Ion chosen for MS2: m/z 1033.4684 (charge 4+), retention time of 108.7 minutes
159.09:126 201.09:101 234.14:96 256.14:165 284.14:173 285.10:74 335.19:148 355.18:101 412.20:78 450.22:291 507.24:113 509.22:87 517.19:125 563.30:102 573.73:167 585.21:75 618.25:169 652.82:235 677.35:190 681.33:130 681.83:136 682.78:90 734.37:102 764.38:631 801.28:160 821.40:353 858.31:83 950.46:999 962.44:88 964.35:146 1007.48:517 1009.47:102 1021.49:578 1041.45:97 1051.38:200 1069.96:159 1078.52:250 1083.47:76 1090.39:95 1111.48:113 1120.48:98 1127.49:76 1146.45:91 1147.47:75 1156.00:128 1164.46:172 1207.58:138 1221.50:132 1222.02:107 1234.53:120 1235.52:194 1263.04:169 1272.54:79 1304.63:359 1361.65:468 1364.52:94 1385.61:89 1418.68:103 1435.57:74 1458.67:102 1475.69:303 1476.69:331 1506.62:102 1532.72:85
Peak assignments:
* 234.14 = y2
* 335.19 = y3
* 450.22 = y4
* 563.30 = y5
* 677.35 = y6
* 764.38 = y7
* 950.46 = y8
* 1021.49 = y9
* 1207.58 = y10
* 1304.63 = y11
* 652.82 = y11^2
* 1361.65 = y12
* 681.33 = y12^2
* 1475.69 = y13
* 962.44 = y35^4
* 285.10 = b2
* 585.21 = b5
* 801.28 = b7
* 964.35 = b8
* 1051.38 = b9
* 1164.46 = b10
* 618.25 = b11^2
* 682.78 = b12^2
* 1435.57 = b13
* 1506.62 = b14
* 1069.96 = b19^2
* 1120.48 = b20^2
* 1156.00 = b21^2
* 1385.61 = b25^2
* 1458.67 = y13-NH3
* 517.19 = b9-H2O^2
* 1146.45 = b10-H2O
* 573.73 = b10-H2O^2
* 1111.48 = b20-H2O^2
* 1263.04 = b23-H2O^2
* 201.09 = internal AE
* 256.14 = internal PW-CO
* 284.14 = internal PW
* 355.18 = internal PWA
* 412.20 = internal GPWA
* 681.83 = y12^2+i
* 1476.69 = y13+i
What it could be:
#1 HM[Oxidation]NADTDYSIAEAAFNK[Carbamidomethyl]GETAMTINGPWAWSNIDTSK (0.50)
#2 HM[Oxidation]NADTDYSIAEAAFNKGE[Carbamidomethyl]TAMTINGPWAWSNIDTSK (0.20)
The site of the modification is ambiguous.

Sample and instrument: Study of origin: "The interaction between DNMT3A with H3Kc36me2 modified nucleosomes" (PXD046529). The material is from Homo sapiens. Proteins were subjected to digestion with trypsin. Recorded on Orbitrap Fusion Lumos.